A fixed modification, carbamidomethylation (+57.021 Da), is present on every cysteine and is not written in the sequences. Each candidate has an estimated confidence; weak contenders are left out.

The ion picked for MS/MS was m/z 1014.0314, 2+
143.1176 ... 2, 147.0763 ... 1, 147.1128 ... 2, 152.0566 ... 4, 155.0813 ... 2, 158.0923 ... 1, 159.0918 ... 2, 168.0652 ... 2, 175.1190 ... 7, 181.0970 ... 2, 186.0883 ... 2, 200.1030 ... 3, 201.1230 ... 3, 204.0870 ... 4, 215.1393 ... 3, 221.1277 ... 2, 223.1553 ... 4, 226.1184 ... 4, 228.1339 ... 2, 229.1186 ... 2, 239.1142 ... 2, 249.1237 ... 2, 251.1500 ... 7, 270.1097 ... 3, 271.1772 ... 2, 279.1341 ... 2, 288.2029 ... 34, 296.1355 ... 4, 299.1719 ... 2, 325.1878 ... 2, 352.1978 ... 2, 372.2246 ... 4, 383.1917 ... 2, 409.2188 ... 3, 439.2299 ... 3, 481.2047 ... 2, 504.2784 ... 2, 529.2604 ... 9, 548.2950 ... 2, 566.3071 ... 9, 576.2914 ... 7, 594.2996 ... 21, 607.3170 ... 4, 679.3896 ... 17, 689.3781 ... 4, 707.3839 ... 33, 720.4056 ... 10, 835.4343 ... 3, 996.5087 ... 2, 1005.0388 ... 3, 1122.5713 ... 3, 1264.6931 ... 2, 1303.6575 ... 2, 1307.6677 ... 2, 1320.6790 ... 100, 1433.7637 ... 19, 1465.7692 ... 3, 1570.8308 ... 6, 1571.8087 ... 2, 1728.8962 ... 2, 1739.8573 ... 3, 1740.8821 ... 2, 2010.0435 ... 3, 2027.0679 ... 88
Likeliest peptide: AGAVGTHLPTSSLDIFGDLR, probability 99%
Modified residues: none
Share of listed intensity explained: 84%
Backbone bonds with an ion: 11 of 19
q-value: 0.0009
Source protein: Signal peptidase complex catalytic subunit SEC11C (Sec11c, Q9D8V7)
Protein positions: 4-23
Species: Mus musculus
Order not fixed by the main ion series: A1-A3, G5-T6, P9-T10, S11-L13, F16-D18
Matched peaks:
mz,ion
175.1190,y1
288.2029,y2
607.3170,y5
720.4056,y6
835.4343,y7
1122.5713,y10
1320.6790,y12
1433.7637,y13
1570.8308,y14
1728.8962,y16
200.1030,b3
299.1719,b4
594.2996,b7
707.3839,b8
1307.6677,b14
1739.8573,b18
158.0923,y1-NH3
271.1772,y2-NH3
1303.6575,y12-NH3
439.2299,b6-H2O
576.2914,b7-H2O
689.3781,b8-H2O
566.3071,a7
679.3896,a8
2027.0679,parent
201.1230,internal-SL
223.1553,internal-HL-CO
228.1339,internal-GAV
229.1186,internal-LD
239.1142,internal-TH
251.1500,internal-HL
296.1355,internal-GTH
352.1978,internal-THL
409.2188,internal-GTHL

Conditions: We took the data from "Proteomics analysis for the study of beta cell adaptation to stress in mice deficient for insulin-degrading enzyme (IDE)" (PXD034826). The sample is from Mus musculus. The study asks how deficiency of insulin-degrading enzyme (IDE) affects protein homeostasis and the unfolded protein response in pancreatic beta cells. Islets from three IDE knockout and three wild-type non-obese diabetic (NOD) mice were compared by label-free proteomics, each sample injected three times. Experimental condition: strain: NOD; material: pancreatic islets. Digestion protease: trypsin. The instrument in this experiment was timsTOF. Charge deconvolution was applied to those fragments whose charge was readable.